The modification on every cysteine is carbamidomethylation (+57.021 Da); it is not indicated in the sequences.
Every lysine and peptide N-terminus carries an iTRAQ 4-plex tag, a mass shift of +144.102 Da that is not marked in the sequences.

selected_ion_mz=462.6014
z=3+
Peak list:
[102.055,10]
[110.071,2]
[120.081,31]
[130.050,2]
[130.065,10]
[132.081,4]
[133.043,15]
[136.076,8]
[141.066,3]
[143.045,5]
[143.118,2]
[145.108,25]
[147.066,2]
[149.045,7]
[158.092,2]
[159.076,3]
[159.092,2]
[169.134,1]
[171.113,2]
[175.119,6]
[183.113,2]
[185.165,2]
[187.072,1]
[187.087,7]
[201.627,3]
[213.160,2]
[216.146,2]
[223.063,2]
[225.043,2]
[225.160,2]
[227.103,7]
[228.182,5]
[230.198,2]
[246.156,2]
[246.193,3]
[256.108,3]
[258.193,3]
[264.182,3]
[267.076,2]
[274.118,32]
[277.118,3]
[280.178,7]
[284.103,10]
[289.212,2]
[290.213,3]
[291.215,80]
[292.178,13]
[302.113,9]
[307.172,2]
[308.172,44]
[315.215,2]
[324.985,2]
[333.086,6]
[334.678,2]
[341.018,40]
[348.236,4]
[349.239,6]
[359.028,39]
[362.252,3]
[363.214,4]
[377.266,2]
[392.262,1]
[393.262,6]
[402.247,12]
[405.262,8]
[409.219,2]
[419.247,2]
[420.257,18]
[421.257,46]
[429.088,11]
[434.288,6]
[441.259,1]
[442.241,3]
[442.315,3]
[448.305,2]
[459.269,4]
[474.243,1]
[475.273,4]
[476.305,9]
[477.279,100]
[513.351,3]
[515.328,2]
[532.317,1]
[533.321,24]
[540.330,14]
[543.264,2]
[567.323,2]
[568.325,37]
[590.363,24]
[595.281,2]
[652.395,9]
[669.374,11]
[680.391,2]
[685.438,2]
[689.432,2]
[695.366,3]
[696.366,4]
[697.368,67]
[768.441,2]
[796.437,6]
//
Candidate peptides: {"YIFEVLGEK": "99%"}
Chemical formula: C61[13C]6H104N12[15N]2O17
Error: -1.6 ppm
Explained intensity: 59%
Backbone bonds with an ion: 8 of 8
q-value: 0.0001
Protein: Dynein axonemal heavy chain 8 (Dnah8, Q91XQ0)
Measured neutral mass: 1384.782 Da
Order taken from the database: none
Matched peaks: y1 = 291.215; y2 = 420.257; y3 = 477.279; y4 = 590.363; y5 = 689.432; b1 = 308.172; b2 = 421.257; b3 = 568.325; b4 = 697.368; b5 = 796.437; y2-H2O = 402.247; y2-H2O(2+) = 201.627; y3-H2O = 459.269; a1 = 280.178; a2 = 393.262; a3 = 540.330; a4 = 669.374; a5 = 768.441; internal-LG-CO = 143.118; internal-GE-CO = 159.076; internal-LG = 171.113; internal-VL-CO = 185.165; internal-GE = 187.072; internal-VL = 213.160; internal-FE = 277.118; E immonium = 102.055; F immonium = 120.081; Y immonium = 136.076; intact tag = 145.108

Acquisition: The sample under study is from Mus musculus. The protease here was trypsin. Instrument: Q Exactive.